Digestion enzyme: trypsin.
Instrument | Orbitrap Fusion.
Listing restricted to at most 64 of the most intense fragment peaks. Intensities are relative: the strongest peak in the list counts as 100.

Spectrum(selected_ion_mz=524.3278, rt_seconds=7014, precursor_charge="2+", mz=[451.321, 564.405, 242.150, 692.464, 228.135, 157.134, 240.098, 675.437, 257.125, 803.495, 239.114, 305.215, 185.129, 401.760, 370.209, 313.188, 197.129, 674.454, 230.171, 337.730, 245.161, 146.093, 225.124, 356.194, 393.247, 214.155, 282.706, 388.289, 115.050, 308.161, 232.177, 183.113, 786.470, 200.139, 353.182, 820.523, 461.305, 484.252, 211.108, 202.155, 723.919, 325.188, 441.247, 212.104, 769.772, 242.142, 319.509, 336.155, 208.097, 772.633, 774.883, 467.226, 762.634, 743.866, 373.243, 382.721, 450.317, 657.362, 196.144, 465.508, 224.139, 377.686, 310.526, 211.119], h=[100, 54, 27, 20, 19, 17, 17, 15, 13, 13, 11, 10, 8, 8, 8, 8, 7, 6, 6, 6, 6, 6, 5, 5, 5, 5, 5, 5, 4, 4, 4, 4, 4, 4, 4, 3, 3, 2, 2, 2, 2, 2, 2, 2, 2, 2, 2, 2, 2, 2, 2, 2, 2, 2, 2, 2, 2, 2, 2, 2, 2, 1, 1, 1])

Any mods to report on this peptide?
Yes, a TMTpro tag on K7.

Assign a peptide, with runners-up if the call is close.
- GLANQLK[TMTpro] (good)

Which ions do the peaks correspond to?
y1 +K[TMTpro] 451.32
y2 +L 564.41
y3 +Q 692.46
b3 +GLA 242.15
b4 +N 356.19
b5 +Q 484.25
y3-H2O 674.45
y3-NH3 675.44
b3-H2O 224.14
b5-NH3 467.23
a3 214.16
internal-LA-CO 157.13
internal-LA 185.13
cleaved tag 305.22

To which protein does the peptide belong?
Stalled ribosome sensor GCN1 (Gcn1, E9PVA8), residues 302 to 308.

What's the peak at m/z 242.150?
The signal at m/z 242.150 corresponds to b3, namely the first 3 residues (GLA), charge 1+.

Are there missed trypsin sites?
None present.